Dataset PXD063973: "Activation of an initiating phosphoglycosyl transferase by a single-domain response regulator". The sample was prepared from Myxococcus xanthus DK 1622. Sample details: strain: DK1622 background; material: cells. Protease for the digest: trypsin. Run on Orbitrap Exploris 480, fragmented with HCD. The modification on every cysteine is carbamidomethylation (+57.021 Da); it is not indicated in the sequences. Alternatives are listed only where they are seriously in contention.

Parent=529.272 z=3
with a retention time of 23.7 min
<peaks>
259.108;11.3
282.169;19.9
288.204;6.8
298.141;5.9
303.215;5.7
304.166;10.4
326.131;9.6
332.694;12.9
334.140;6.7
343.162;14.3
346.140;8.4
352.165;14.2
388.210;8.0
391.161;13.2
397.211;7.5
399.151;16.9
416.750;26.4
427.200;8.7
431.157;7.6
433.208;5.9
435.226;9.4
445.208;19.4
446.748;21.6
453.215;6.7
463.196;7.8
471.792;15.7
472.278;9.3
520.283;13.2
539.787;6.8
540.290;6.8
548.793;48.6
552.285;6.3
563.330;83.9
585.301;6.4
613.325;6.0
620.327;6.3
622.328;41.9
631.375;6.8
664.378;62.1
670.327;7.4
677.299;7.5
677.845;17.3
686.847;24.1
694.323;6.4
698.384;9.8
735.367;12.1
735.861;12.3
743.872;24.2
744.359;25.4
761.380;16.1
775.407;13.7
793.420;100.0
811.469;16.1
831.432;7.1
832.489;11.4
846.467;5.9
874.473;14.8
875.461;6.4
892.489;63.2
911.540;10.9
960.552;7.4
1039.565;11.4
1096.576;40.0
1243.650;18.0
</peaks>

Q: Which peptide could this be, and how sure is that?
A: VNEFGFVETPYRK
Probability: 99%

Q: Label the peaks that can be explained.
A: 793.420 y6 | 563.330 y4 | 892.489 y7 | 664.378 y5 | 548.793 y9++ | 622.328 y10++ | 1096.576 y9 | 743.872 y12++ | 686.847 y11++ | 446.748 y7++ | 282.169 y4++ | 1243.650 y10 | 677.845 y11-H2O++ | 874.473 y7-H2O | 343.162 b3 | 352.165 int. FGF | 775.407 y6-H2O | 520.283 y8++ | 391.161 int. NEF | 332.694 y5++ | 1039.565 y8 | 304.166 int. GFV | 388.210 y6-H2O++ | 397.211 y6++ | 677.299 b6-NH3 | 540.290 y9-H2O++ 13C | 539.787 y9-H2O++ | 334.140 int. EFG | 694.323 b6 | 875.461 y7-NH3 | 613.325 y10-H2O++ | 433.208 int. GFVE | 303.215 y2